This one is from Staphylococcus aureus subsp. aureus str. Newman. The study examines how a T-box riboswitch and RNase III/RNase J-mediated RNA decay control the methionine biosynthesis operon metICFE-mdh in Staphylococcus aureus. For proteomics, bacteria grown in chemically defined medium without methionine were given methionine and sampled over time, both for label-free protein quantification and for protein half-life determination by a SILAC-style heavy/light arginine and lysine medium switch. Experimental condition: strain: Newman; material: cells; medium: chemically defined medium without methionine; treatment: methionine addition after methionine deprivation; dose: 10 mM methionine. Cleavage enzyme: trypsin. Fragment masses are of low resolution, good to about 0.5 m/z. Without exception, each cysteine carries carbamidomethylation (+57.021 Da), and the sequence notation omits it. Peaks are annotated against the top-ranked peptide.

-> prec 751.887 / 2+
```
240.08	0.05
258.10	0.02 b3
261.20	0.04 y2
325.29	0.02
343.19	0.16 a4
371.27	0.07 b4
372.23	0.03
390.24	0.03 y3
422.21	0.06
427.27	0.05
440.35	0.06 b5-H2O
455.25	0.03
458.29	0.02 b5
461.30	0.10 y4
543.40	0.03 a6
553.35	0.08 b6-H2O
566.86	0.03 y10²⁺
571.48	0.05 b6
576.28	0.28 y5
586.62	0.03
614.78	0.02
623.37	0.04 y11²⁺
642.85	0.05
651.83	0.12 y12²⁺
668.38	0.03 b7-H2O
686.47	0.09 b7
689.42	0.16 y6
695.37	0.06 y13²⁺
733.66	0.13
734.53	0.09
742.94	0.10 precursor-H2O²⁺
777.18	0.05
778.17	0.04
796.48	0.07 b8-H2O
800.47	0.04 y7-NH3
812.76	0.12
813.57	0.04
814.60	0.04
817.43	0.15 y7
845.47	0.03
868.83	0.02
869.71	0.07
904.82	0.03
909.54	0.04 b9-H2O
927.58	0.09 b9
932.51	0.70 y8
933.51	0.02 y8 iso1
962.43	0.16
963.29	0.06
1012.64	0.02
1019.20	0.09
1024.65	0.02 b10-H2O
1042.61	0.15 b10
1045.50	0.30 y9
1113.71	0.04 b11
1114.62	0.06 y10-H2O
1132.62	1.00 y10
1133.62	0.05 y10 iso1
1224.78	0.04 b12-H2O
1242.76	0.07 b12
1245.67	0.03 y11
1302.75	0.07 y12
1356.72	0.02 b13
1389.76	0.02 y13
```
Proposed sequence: LSGISIDQIDAENK
Estimated probability: 99%
Elemental formula: C63H107N17O25
Calculated mass: 1501.7624 Da
Cleavages seen: 13 of 13
Precursor neutral mass: 1501.759 Da